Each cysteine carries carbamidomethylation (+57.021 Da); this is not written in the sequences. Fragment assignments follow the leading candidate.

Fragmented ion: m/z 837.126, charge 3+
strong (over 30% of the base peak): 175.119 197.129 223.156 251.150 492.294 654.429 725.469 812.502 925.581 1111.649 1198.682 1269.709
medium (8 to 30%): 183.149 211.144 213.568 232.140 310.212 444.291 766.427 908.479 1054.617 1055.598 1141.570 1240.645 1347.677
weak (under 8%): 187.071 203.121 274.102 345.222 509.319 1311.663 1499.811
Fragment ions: [(175.119, "y_1"), (183.149, "internal-PI-CO"), (187.071, "internal-GE"), (211.144, "internal-PI"), (223.156, "a_2"), (232.140, "y_2"), (251.150, "b_2"), (274.102, "internal-SGE"), (310.212, "internal-PIV"), (345.222, "y_3"), (444.291, "y_4"), (492.294, "b_5"), (654.429, "y_6"), (725.469, "y_7"), (812.502, "y_8"), (925.581, "y_9"), (1054.617, "y_10"), (1111.649, "y_11"), (1141.570, "b_10"), (1198.682, "y_12"), (1240.645, "b_11"), (1269.709, "y_13"), (1311.663, "b_12"), (1499.811, "y_15")]
Likeliest peptide: HLAGLKFNEMVASGELSAPIVIGR
Posterior probability: 99%
Lower-ranked matches: none close
Formula: C112H185N31O32S | Calculated mass: 2508.3523 Da | Bonds covered: 16 of 23 | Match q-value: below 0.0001 | From protein: Urocanate hydratase (hutU, A0AAJ6ANV2) | Protein positions: 418-441 | Neutral mass: 2508.356 Da

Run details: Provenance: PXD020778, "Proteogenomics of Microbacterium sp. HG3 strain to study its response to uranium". Material from Microbacterium sp. was analysed. Sample details: strain: HG3. The protease used was trypsin. What were the spectra measured on? Q Exactive HF.